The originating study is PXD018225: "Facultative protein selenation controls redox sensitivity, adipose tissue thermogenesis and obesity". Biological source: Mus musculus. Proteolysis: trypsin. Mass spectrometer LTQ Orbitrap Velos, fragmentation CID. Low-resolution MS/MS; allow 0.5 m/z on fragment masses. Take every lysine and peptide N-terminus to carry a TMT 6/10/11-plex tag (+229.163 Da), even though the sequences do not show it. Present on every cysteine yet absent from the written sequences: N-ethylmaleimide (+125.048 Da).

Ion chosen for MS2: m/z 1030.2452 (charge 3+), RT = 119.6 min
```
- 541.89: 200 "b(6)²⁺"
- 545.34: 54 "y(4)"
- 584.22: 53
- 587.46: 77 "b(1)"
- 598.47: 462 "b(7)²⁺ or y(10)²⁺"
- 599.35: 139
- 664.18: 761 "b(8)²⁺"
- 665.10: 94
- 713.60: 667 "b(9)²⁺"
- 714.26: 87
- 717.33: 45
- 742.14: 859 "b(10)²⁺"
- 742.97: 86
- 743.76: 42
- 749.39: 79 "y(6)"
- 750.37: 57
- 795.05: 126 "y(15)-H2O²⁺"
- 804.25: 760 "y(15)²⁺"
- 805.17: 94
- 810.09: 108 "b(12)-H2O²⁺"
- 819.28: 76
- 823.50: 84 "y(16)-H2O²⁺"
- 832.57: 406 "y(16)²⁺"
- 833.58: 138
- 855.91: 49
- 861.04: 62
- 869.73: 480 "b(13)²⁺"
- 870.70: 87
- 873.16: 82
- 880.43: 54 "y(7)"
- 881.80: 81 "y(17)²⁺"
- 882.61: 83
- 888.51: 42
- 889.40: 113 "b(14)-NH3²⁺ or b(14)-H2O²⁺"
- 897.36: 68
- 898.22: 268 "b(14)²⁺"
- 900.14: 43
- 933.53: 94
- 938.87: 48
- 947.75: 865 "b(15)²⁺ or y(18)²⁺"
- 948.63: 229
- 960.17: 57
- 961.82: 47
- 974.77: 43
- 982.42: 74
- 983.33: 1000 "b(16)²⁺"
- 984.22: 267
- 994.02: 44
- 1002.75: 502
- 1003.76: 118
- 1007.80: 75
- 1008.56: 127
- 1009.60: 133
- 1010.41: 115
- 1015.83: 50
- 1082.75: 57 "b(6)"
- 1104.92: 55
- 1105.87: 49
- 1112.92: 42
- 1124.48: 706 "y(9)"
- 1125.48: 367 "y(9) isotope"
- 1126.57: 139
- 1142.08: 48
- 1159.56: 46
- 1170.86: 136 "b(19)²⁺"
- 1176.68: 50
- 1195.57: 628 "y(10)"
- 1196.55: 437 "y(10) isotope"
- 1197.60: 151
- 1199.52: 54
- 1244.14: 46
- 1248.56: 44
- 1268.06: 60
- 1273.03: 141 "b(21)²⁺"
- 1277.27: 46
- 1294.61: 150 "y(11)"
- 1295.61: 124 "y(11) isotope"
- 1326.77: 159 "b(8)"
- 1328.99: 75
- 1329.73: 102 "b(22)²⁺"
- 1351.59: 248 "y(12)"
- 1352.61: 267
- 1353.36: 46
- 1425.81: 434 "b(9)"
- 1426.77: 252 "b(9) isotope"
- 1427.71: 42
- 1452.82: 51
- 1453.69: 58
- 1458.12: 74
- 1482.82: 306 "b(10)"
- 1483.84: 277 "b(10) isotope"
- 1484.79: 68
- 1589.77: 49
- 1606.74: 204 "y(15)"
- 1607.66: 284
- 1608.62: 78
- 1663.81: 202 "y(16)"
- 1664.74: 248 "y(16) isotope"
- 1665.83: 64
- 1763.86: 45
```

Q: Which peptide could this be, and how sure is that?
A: {"KPTTPVIMVGPGTGVAPFMGFIQER": "99%"}

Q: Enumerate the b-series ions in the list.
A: b1, b6, b8, b9, b10, b13, b14, b16, b19, b21 and b22.

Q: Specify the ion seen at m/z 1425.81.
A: Peak at m/z 1425.81, assigned b(9): the first 9 residues (KPTTPVIMV), charge 1+.

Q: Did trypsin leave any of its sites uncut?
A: None present.

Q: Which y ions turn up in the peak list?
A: y4, y6, y7, y9, y10, y11, y12, y15, y16 and y17.